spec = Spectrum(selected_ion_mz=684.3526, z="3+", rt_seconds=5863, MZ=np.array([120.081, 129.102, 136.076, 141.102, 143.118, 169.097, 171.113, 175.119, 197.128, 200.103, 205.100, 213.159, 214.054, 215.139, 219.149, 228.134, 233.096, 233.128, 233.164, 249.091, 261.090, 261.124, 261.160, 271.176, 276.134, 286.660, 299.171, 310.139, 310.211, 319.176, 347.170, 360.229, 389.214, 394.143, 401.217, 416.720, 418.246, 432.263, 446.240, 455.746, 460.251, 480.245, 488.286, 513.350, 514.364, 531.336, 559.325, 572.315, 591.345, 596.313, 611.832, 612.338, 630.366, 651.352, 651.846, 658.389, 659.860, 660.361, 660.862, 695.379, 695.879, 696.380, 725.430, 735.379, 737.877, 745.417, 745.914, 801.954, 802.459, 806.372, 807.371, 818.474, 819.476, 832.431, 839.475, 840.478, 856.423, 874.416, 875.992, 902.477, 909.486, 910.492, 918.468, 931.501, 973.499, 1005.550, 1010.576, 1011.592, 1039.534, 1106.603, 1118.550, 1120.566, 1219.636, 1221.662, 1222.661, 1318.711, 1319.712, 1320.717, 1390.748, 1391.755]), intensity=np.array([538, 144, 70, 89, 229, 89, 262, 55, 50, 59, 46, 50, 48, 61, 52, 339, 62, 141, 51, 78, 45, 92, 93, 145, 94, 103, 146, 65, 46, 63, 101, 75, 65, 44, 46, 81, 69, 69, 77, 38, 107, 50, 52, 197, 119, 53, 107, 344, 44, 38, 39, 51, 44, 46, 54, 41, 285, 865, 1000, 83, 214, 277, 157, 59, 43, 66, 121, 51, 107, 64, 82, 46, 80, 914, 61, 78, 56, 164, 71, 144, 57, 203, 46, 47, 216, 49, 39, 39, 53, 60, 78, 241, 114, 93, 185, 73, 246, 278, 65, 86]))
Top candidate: KPGEFVESVFVPYPAAASR
Assignment confidence: 0.90
Other possibilities: none
Modifications: none
Mass error: -8.0 ppm
Share of listed intensity explained: 22%
Bonds covered: 6 of 18
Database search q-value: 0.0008
Precursor neutral mass: 2050.036 Da
Annotated peaks: 175.119 (y1), 572.315 (y6), 286.660 (y6++), 735.379 (y7), 832.431 (y8), 416.720 (y8++), 931.501 (y9), 973.499 (b9), 1120.566 (b10), 1219.636 (b11), 856.423 (b8-H2O), 120.081 (imm F), 136.076 (imm Y)
Likely co-fragmented peptide: VAGAFLVAPPDVANPDIRPK/3 at m/z 683.05, with 171.113 (b2), 228.134 (b3), 299.171 (b4), 446.240 (b5), 513.350 (y4), 559.325 (b6), 658.389 (b7), 725.430 (y6), 839.475 (y7), 1221.662 (y11), 1318.711 (y12)

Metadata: The proteins had been digested by trypsin. Instrument used: Orbitrap Exploris 480. Fragmentation used: HCD.